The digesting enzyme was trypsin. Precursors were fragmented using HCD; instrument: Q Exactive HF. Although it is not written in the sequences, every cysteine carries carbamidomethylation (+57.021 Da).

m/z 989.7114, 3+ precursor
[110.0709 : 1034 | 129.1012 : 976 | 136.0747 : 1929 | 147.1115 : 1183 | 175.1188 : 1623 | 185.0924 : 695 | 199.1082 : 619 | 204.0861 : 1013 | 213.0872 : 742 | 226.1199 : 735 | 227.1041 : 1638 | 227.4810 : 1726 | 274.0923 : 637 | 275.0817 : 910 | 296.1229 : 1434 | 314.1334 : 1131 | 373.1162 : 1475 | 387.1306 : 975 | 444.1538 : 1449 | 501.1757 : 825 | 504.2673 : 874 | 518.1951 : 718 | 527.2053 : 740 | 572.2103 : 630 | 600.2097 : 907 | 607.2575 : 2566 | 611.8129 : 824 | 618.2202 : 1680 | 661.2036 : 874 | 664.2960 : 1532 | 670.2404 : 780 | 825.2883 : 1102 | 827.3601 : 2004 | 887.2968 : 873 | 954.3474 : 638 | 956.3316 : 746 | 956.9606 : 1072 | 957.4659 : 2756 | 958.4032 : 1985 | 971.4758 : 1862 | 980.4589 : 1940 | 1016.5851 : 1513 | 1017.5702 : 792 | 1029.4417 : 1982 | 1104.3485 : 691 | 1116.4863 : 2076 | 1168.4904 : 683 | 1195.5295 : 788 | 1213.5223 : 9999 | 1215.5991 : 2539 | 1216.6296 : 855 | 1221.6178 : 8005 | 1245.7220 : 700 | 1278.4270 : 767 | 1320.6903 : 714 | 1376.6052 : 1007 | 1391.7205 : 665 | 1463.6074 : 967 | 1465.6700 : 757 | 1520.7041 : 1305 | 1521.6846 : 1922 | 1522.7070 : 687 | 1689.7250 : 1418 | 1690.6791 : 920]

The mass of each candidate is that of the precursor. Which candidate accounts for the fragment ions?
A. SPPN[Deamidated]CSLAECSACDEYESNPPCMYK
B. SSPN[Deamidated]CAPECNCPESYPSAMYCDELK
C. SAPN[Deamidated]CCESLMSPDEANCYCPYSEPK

Candidate B. Ion types: b and y; matched: 2 for A, 14 for B and 1 for C.

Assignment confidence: probable
Matched peaks:
y1	147.1115
y4	504.2673
y5	664.2960
y6	827.3601
y7	958.4032
y8	1029.4417
y9	1116.4863
y10	1213.5223
y10 2+	607.2575
y11	1376.6052
y12	1463.6074
y14	1689.7250
b6	618.2202
b11	1278.4270
y1-H2O	129.1012
y10-H2O	1195.5295
b6-H2O	600.2097
int. PES-H2O	296.1229
int. PES	314.1334
int. PN[Deamidated]C	373.1162
int. PN[Deamidated]CA	444.1538
int. PECN	501.1757
int. CDEL	518.1951
int. PECNC	661.2036
immonium Y	136.0747